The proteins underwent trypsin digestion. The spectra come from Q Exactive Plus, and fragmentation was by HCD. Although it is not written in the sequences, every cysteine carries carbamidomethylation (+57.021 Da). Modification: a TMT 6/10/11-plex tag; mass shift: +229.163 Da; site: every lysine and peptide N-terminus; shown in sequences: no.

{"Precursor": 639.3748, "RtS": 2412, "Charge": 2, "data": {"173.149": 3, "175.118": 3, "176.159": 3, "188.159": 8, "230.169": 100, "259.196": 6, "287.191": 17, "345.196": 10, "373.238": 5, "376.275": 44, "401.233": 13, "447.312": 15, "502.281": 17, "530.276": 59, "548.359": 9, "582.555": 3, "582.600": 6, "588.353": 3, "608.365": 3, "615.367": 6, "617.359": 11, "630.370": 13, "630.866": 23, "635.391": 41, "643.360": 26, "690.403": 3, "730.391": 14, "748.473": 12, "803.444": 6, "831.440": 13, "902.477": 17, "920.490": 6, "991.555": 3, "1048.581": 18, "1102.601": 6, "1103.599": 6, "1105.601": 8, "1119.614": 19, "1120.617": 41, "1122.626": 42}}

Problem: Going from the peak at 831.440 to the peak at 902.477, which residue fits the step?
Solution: A difference of 71.037 is observed; it matches alanine (A), residue mass 71.037.

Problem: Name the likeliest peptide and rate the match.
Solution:
#1 GNEISTAK: 99%

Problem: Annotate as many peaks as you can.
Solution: 376.28: y1; 447.31: y2; 548.36: y3; 635.39: y4; 748.47: y5; 991.56: y7; 287.19: b1; 401.23: b2; 530.28: b3; 643.36: b4; 730.39: b5; 831.44: b6; 902.48: b7; 259.20: a1; 373.24: a2; 502.28: a3; 615.37: a4; 803.44: a6; 630.37: p-H2O++; 630.87: p-NH3++; 230.17: tag ion

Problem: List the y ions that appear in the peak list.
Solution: y1, y2, y3, y4, y5 and y7.

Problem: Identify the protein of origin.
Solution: Structural maintenance of chromosomes flexible hinge domain-containing protein 1 (Smchd1, Q6P5D8), residues 359 to 366.